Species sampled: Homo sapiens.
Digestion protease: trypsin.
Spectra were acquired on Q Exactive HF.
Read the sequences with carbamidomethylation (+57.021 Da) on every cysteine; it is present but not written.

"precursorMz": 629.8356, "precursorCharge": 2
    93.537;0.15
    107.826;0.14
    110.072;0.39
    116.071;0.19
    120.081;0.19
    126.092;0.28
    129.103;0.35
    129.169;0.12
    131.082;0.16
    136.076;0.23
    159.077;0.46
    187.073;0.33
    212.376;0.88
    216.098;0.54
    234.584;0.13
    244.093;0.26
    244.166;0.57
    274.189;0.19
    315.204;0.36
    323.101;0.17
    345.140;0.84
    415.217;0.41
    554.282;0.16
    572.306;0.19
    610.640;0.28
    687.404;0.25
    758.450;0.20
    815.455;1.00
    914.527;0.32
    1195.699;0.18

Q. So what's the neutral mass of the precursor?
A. First m/z − 1.00728, then × 2: 1257.657 Da.

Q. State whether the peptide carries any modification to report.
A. No, none.

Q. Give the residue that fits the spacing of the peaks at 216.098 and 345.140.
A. The gap equals 129.042 and corresponds to glutamate (E), which has a residue mass of 129.043.

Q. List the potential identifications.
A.
* TGGEVGATSALAPK [0.99]

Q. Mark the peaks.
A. y(1)-H2O+ at 129.103; a(2)+ at 131.082; b(2)+ at 159.077; internal GE at 187.073; b(3)+ at 216.098; internal GGE at 244.093; y(2)+ at 244.166; y(3)+ at 315.204; b(4)+ at 345.140; y(7)+ at 687.404; y(8)+ at 758.450; y(9)+ at 815.455; y(10)+ at 914.527